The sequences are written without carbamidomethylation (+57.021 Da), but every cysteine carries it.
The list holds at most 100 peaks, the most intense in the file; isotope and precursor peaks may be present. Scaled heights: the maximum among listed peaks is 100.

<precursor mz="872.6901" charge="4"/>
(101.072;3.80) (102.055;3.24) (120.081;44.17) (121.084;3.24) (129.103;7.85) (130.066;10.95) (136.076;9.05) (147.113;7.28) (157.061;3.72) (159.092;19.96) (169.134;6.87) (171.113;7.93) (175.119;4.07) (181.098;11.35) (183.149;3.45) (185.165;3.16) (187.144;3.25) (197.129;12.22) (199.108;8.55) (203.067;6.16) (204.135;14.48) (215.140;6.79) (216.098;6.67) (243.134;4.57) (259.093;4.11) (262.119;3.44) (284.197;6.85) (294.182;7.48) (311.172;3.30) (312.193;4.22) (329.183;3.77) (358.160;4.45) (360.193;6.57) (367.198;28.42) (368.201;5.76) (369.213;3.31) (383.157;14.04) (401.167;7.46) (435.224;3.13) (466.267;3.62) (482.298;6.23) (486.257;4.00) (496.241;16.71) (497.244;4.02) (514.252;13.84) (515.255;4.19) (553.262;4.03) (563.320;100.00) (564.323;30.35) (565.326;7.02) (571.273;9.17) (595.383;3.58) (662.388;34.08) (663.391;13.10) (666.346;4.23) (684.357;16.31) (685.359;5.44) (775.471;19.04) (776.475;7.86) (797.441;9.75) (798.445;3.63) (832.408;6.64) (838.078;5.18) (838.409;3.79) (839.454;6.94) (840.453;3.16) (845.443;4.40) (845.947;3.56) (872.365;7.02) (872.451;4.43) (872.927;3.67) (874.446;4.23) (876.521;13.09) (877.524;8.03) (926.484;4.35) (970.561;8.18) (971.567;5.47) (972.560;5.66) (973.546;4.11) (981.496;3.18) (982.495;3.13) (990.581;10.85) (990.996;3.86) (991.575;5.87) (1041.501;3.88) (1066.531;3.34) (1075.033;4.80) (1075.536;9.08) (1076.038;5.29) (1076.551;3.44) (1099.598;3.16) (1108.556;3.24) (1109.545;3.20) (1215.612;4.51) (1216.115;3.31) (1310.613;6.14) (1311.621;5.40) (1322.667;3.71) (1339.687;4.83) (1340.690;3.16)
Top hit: SDPTLGLLEDPAERPVNSWASDFNTLVPVYGK
P(correct): 0.99
Chemical formula: C157H239N39O51 | Share of listed intensity explained: 81% | Bond coverage: 17 of 31 | From protein: AP-4 complex subunit beta-1 (AP4B1, Q9Y6B7) | Taxon: Homo sapiens | Precursor neutral mass: 3486.731 Da | Residues the ladder does not order: S1-D2, P3-T4, P11-A20, S21-N24
Peaks accounted for: 147.11 y1, 204.14 y2, 367.20 y3, 466.27 y4, 563.32 y5, 662.39 y6, 775.47 y7, 876.52 y8, 1339.69 y12, 203.07 b2, 401.17 b4, 514.25 b5, 571.27 b6, 684.36 b7, 797.44 b8, 926.48 b9, 1041.50 b10, 1075.03 b20²⁺, 129.10 y1-H2O, 972.56 y9-H2O, 1322.67 y12-NH3, 1215.61 y22-NH3²⁺, 383.16 b4-H2O, 496.24 b5-H2O, 553.26 b6-H2O, 666.35 b7-H2O, 1109.55 b21-H2O²⁺, 486.26 a5, 169.13 int PV-CO, 171.11 int LG, 181.10 int PT-H2O, 187.14 int TL-CO, 197.13 int PV, 199.11 int PT, 215.14 int TL, 216.10 int NT, 243.13 int LE, 262.12 int FN, 284.20 int LGL, 294.18 int PTL-H2O, 311.17 int PVN, 312.19 int PTL, 329.18 int NTL, 358.16 int LED, 360.19 int PVY, 369.21 int PTLG, 482.30 int PTLGL, 595.38 int PTLGLL, 102.06 imm. E, 120.08 imm. F, 136.08 imm. Y, 159.09 imm. W, 121.08 imm. F+i, 368.20 y3+i, 497.24 b5-H2O+i, 515.26 b5+i, 564.32 y5+i, 565.33 y5+2i, 663.39 y6+i, 685.36 b7+i, 776.48 y7+i, 798.45 b8+i, 877.52 y8+i, 1075.54 b20²⁺+i, 1076.04 b20²⁺+2i, 1216.12 y22-NH3²⁺+i, 1340.69 y12+i

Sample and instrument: Biological source: Homo sapiens. Sample conditions: material: kidney tissue; method: LC-MS/MS, Q Exactive HF. The digestion used trypsin. Method used for fragmentation: HCD.